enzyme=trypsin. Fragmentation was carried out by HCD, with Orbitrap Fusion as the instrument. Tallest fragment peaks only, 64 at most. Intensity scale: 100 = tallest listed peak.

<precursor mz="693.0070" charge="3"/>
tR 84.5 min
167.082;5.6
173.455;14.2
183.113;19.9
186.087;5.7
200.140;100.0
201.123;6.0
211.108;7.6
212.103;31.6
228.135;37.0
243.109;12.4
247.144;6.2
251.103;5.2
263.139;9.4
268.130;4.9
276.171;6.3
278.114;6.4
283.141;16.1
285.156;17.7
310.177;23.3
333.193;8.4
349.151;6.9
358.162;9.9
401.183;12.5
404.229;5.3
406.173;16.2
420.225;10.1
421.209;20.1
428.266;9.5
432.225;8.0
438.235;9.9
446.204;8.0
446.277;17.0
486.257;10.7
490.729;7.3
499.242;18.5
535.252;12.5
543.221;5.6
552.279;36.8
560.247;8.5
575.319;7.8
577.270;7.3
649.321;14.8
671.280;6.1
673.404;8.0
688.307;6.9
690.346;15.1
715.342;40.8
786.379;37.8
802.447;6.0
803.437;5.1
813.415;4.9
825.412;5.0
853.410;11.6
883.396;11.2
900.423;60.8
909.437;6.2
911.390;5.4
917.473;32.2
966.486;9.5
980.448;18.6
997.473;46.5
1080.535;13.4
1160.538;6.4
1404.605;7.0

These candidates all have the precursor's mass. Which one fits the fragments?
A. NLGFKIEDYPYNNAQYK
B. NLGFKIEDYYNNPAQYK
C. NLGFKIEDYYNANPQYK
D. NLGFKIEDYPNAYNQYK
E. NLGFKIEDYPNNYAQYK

Option D. In terms of matched b and y ions, the counts are 14 for A, 13 for B, 14 for C, 17 for D and 15 for E.

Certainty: high, 99%
Fragment assignments:
- internal-NA, 186.09
- a2, 200.14
- b2-NH3, 211.11
- internal-PN, 212.10
- b2, 228.14
- internal-NQ, 243.11
- b3-NH3, 268.13
- internal-FK, 276.17
- internal-YN, 278.11
- internal-PNA, 283.14
- b3, 285.16
- y2, 310.18
- internal-GFK, 333.19
- internal-NAY, 349.15
- internal-IED, 358.16
- a4, 404.23
- internal-YNQ, 406.17
- y3-H2O, 420.23
- y3-NH3, 421.21
- b4, 432.23
- y3, 438.24
- internal-YPNA, 446.20
- internal-LGFK, 446.28
- internal-KIED, 486.26
- y8-NH3 2+, 490.73
- y8 2+, 499.24
- y4-NH3, 535.25
- y4, 552.28
- internal-PNAYN, 560.25
- b6, 673.40
- internal-PNAYNQ, 688.31
- y5, 715.34
- y6, 786.38
- b7, 802.45
- y7-NH3, 883.40
- y7, 900.42
- b8, 917.47
- y8-NH3, 980.45
- y8, 997.47
- b9, 1080.54
- y9, 1160.54
- y11, 1404.61